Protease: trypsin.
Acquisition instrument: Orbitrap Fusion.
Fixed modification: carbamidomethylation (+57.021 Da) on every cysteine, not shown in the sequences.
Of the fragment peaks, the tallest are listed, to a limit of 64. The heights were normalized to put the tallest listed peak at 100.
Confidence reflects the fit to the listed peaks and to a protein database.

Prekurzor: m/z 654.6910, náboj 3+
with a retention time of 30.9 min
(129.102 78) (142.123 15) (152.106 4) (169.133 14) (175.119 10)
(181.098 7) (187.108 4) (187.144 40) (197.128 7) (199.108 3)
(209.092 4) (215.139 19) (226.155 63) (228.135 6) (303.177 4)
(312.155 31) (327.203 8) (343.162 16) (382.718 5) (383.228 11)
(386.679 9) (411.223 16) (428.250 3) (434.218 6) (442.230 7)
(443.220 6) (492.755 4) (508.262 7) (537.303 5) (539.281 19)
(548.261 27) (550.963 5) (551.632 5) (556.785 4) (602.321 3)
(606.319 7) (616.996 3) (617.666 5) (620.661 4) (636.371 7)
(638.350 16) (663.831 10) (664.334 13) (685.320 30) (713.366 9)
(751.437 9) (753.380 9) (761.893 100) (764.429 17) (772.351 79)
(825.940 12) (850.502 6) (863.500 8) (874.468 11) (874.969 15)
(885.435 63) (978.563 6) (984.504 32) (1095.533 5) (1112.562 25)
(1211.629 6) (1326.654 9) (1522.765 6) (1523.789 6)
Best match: ITPKPVDVQVISHNMQR 99%
Elemental formula: C85H144N26O25S
Theoretical neutral mass: 1961.0517 Da
Precursor mass error: -0.3 ppm
Order not shown by the fragments: none
Explained peaks:
(129.102 78)(unknown) (142.123 15)(unknown) (152.106 4)(unknown) (169.133 14)(unknown) (175.119 10)(y1)
(181.098 7)(TP-H2O internal) (187.108 4)(unknown) (187.144 40)(a2) (197.128 7)(b2-H2O) (199.108 3)(TP internal)
(209.092 4)(unknown) (215.139 19)(b2) (226.155 63)(PK internal) (228.135 6)(VQ internal) (303.177 4)(y2)
(312.155 31)(PVD internal) (327.203 8)(TPK internal) (343.162 16)(y5²⁺) (382.718 5)(unknown) (383.228 11)(unknown)
(386.679 9)(y6²⁺) (411.223 16)(PVDV internal) (428.250 3)(QVIS internal) (434.218 6)(y3) (442.230 7)(VDVQ internal)
(443.220 6)(y7²⁺) (492.755 4)(y8²⁺) (508.262 7)(unknown) (537.303 5)(PKPVD internal) (539.281 19)(PVDVQ internal)
(548.261 27)(y4) (550.963 5)(y14³⁺) (551.632 5)(unknown) (556.785 4)(y9²⁺) (602.321 3)(unknown)
(606.319 7)(y10²⁺) (616.996 3)(y16³⁺) (617.666 5)(unknown) (620.661 4)(unknown) (636.371 7)(PKPVDV internal)
(638.350 16)(PVDVQV internal) (663.831 10)(y11²⁺) (664.334 13)(y11²⁺ M+1) (685.320 30)(y5) (713.366 9)(y12²⁺)
(751.437 9)(b7) (753.380 9)(y13-NH3²⁺) (761.893 100)(y13²⁺) (764.429 17)(unknown) (772.351 79)(y6)
(825.940 12)(y14²⁺) (850.502 6)(b8) (863.500 8)(unknown) (874.468 11)(y15²⁺) (874.969 15)(y15²⁺ M+1)
(885.435 63)(y7) (978.563 6)(b9) (984.504 32)(y8) (1095.533 5)(y9-NH3) (1112.562 25)(y9)
(1211.629 6)(y10) (1326.654 9)(y11) (1522.765 6)(y13) (1523.789 6)(unknown)